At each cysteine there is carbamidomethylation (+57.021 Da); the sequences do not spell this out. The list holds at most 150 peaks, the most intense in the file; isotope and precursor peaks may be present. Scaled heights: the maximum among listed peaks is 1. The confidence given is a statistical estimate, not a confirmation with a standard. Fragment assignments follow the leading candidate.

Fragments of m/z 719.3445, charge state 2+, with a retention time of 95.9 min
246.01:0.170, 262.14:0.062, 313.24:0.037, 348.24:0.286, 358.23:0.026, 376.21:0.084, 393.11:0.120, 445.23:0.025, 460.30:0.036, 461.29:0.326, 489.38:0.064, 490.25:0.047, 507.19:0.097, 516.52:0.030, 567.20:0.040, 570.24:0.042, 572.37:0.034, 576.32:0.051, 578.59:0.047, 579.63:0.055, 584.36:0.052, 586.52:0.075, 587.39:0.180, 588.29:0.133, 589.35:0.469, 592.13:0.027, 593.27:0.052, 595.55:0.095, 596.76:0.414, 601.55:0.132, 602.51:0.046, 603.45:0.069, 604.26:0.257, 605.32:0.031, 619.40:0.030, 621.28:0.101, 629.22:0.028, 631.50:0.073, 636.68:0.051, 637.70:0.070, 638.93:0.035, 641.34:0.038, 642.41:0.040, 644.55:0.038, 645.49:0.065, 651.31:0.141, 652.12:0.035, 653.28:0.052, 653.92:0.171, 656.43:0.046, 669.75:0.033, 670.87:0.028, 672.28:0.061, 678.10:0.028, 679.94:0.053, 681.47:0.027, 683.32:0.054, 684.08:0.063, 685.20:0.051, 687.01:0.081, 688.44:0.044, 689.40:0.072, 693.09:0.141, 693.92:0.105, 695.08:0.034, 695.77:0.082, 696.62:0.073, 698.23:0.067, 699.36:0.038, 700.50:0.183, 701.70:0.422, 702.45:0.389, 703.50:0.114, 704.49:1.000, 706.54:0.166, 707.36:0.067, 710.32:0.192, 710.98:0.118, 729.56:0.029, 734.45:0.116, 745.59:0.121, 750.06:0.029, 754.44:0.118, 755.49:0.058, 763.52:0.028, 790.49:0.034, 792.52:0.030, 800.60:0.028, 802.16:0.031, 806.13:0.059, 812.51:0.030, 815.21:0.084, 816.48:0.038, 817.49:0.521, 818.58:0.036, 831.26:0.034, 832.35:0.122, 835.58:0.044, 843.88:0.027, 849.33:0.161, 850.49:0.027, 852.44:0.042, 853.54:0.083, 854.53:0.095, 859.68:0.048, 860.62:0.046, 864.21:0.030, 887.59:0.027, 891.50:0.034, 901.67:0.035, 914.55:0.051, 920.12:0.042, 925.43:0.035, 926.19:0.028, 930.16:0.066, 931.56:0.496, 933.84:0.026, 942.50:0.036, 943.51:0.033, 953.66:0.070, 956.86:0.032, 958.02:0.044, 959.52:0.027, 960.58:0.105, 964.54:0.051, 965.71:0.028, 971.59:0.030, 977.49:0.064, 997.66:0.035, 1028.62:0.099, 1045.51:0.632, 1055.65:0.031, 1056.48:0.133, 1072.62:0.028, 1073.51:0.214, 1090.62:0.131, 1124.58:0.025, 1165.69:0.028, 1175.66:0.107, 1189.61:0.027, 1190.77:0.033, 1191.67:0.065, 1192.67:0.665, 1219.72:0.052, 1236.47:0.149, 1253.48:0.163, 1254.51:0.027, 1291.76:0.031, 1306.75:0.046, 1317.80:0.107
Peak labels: 704.49 y(5), 1192.67 y(9), 1045.51 y(8), 817.49 y(6), 931.56 y(7), 589.35 y(4), 596.76 y(9)++, 461.29 y(3), 348.24 y(2), 604.26 b(5)-NH3, 1073.51 b(9)-NH3, 710.32 p-H2O++, 653.92 y(10)++, 246.01 b(2), 1253.48 b(10), 849.33 b(7), 1236.47 b(10)-NH3, 1090.62 b(9), 832.35 b(7)-NH3, 393.11 b(3), 734.45 b(6), 621.28 b(5), 507.19 b(4), 376.21 b(3)-NH3, 977.49 b(8), 1306.75 y(10), 818.58 y(6) iso1, 572.37 y(4)-NH3, 605.32 b(5)-NH3 iso1, 850.49 b(7) iso1, 1254.51 b(10) iso1
Interpretation: MNFNNLDQLYR[+10.0083]
Assignment confidence: very strong, 99%
Mods: a heavy SILAC label on R11; Theoretical neutral mass: 1436.6746 Da; Bond coverage: 10 of 10; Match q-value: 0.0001; Precursor neutral mass: 1436.674 Da; Residues whose order the peaks leave open: none

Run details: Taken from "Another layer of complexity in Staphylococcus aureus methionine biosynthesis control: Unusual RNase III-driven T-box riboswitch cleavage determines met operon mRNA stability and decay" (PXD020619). Sample from Staphylococcus aureus subsp. aureus str. Newman. Protease: trypsin. Note that fragmentation was by CID. Fragment masses are of low resolution, good to about 0.5 m/z.